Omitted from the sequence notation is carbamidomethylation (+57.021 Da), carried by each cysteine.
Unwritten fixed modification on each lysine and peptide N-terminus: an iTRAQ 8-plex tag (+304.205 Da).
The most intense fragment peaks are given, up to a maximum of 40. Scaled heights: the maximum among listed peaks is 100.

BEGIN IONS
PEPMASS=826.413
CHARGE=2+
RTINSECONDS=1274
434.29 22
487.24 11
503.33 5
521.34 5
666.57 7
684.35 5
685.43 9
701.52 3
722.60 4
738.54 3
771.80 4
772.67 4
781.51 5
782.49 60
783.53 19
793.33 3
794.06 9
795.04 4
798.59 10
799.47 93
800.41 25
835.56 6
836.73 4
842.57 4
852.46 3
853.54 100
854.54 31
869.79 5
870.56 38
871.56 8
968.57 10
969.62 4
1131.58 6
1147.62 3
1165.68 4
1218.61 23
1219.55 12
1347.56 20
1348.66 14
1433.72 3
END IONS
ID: ESYDAPPTPSGAR
Posterior probability: 0.99
Chemical formula: C64[13C]7H110N19[15N]O25 | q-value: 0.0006 | Protein: ATPase WRNIP1 (Wrnip1, Q8CG07) | Location: 109-121 | Order taken from the database: P7-T8, P9-R13
Peak annotations:
487.24  y5
685.43  y7
782.49  y8
853.54  y9
968.57  y10
1131.58  y11
1218.61  y12
434.29  b1
521.34  b2
684.35  b3
799.47  b4
870.56  b5
1165.68  b8
835.56  y9-H2O
503.33  b2-H2O
781.51  b4-H2O
852.46  b5-H2O
1147.62  b8-H2O
842.57  a5
783.53  y8 isotope
800.41  b4 isotope
836.73  y9-H2O isotope
854.54  y9 isotope
871.56  b5 isotope
969.62  y10 isotope
1219.55  y12 isotope

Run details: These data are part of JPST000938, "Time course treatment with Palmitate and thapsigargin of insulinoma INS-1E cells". The sample material stems from Rattus rattus. Peptides were generated by digestion with trypsin. The fragmentation method was CID, and the measurements were made on LTQ Orbitrap Velos. Fragment masses are of low resolution, good to about 0.5 m/z.